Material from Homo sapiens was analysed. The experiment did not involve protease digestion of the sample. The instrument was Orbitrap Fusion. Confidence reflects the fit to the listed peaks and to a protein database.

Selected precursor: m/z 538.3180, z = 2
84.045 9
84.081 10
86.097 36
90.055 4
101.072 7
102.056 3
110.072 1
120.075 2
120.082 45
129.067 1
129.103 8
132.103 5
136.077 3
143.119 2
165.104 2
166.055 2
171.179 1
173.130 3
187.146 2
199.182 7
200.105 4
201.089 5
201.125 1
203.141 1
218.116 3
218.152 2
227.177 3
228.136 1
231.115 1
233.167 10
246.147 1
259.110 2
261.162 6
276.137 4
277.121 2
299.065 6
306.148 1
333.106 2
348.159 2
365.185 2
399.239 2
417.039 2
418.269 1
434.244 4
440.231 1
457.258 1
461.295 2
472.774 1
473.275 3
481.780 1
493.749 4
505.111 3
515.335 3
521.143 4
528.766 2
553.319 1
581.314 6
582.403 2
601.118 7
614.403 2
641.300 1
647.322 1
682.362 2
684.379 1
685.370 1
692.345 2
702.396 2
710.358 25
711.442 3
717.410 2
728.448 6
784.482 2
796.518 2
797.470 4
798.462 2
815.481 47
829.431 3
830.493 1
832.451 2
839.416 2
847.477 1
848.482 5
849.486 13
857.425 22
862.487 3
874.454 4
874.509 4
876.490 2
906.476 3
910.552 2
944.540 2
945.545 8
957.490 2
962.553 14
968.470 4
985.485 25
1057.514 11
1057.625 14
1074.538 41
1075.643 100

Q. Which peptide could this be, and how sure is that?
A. IFSNVRINL
Posterior probability: 0.99

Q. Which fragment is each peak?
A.
mz,ion
132.103,y1+
246.147,y2+
515.335,y4+
614.403,y5+
728.448,y6+
815.481,y7+
962.553,y8+
481.780,y8++
261.162,b2+
717.410,b6+
830.493,b7+
944.540,b8+
472.774,b8++
228.136,y2-H2O+
797.470,y7-H2O+
399.239,y7-H2O++
233.167,a2+
1075.643,prec+
457.258,internal-SNVR
86.097,imm(L/I)
120.082,imm(F)
Another precursor seems to contribute: KTGFFEFQA [z=2] - y1+ 90.055, y2+ 218.116, y3+ 365.185, b4+ 434.244, b5+ 581.314, y5+ 641.300, b6+ 710.358, b7+ 857.425, b8+ 985.485